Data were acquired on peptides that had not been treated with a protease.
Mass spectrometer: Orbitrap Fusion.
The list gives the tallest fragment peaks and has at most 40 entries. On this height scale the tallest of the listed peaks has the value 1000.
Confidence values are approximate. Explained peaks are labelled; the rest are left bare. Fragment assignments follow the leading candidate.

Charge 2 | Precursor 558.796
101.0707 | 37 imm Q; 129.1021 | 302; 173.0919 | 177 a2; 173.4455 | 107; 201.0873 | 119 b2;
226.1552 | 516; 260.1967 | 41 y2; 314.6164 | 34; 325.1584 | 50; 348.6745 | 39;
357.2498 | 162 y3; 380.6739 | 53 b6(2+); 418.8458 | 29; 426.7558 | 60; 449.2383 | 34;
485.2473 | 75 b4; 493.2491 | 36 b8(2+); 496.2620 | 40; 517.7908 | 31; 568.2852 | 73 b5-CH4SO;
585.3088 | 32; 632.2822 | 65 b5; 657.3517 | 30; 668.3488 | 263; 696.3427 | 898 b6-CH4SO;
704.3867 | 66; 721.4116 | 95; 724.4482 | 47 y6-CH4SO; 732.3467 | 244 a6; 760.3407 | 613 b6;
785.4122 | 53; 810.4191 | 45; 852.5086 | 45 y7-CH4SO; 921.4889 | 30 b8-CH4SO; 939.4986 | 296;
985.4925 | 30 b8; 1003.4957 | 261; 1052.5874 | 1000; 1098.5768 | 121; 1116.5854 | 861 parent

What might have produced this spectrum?
AEQRM[Oxidation]QPKI
Match confidence: firm
Competing matches: none close